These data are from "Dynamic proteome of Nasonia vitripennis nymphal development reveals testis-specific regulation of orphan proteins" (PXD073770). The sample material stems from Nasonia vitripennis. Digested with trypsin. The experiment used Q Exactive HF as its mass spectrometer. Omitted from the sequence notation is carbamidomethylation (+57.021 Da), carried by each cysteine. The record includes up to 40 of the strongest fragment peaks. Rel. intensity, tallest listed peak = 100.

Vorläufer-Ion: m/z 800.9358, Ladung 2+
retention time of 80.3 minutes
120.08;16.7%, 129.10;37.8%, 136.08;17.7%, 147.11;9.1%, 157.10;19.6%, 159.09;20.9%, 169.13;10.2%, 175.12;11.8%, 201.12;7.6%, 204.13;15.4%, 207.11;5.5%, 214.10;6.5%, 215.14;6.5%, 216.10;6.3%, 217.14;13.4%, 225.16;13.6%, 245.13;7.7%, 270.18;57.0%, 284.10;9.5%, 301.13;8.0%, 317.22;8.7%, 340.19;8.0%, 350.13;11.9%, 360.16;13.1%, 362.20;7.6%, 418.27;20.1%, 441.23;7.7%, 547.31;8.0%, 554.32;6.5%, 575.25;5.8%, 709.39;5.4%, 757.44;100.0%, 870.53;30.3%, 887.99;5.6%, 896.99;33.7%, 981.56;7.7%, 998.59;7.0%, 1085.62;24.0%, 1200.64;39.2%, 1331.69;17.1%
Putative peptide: GVLMDSQLPLETLGK (firm, 99%)
Formula: C70H121N17O23S; Theoretical neutral mass: 1599.8542 Da; Share of listed intensity explained: 68%; Cleavages seen: 11 of 14; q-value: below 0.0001; Organism: Nasonia vitripennis; Stretches of unproven order: G1-V2, P9-E11
Identified fragments:
120.08;16.7% none, 129.10;37.8% a2, 136.08;17.7% none, 147.11;9.1% y1, 157.10;19.6% b2, 159.09;20.9% none, 169.13;10.2% none, 175.12;11.8% none, 201.12;7.6% none, 204.13;15.4% y2, 207.11;5.5% none, 214.10;6.5% none, 215.14;6.5% internal TL, 216.10;6.3% internal SQ, 217.14;13.4% internal LM-CO, 225.16;13.6% none, 245.13;7.7% internal LM, 270.18;57.0% b3, 284.10;9.5% none, 301.13;8.0% none, 317.22;8.7% y3, 340.19;8.0% internal PLE, 350.13;11.9% none, 360.16;13.1% internal LMD, 362.20;7.6% none, 418.27;20.1% y4, 441.23;7.7% internal PLET, 547.31;8.0% none, 554.32;6.5% none, 575.25;5.8% none, 709.39;5.4% none, 757.44;100.0% y7, 870.53;30.3% y8, 887.99;5.6% none, 896.99;33.7% none, 981.56;7.7% y9-NH3, 998.59;7.0% y9, 1085.62;24.0% y10, 1200.64;39.2% y11, 1331.69;17.1% y12